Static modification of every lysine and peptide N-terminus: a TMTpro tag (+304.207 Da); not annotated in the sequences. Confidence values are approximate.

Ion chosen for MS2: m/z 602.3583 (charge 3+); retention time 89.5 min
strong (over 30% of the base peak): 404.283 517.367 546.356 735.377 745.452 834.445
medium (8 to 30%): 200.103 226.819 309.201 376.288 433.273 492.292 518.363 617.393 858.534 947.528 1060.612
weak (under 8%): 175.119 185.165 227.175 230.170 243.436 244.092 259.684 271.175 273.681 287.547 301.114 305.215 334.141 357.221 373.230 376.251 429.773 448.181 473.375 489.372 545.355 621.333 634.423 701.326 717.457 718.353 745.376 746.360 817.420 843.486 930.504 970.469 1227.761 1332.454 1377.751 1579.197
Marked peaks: b5+ = 745.452; b3+ = 546.356; y7+ = 834.445; y6+ = 735.377; b4+ = 617.393; y8+ = 947.528; b2+ = 433.273; y4+ = 492.292; b6+ = 858.534; a3+ = 518.363; y9+ = 1060.612; int AQ = 200.103; y1+ = 175.119; b1+ = 376.251; y6-NH3+ = 718.353; y5+ = 621.333; a5+ = 717.457; int NE = 244.092; intact tag = 305.215; y2-NH3+ = 271.175; y7-NH3+ = 817.420; int NEGF = 448.181; int EGF = 334.141; int IL = 227.175; int NEG = 301.114; y8-NH3+ = 930.504
Assignment: AGIAQILVNEGFIR
Confidence: 99%
Modifications: only the fixed ones; Formula: C76[13C]7H138N20[15N]2O22; Theoretical neutral mass: 1804.0532 Da; Mass error: -0.0 ppm; Intensity explained: 58%; Protein match: Small ribosomal subunit protein uS8 (rpsH, Q6MJ26); Protein's organism: Bdellovibrio bacteriovorus

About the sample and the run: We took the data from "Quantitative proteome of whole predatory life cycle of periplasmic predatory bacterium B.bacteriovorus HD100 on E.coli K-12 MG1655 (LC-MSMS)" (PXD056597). The specimen is from Bdellovibrio bacteriovorus HD100. Experimental condition: strain: HD100 and K-12 MG1655; material: cell pellet; genotype: wild type; medium: Ca/HEPES buffer. Protein cleavage by trypsin. These spectra were measured on Orbitrap Fusion Lumos.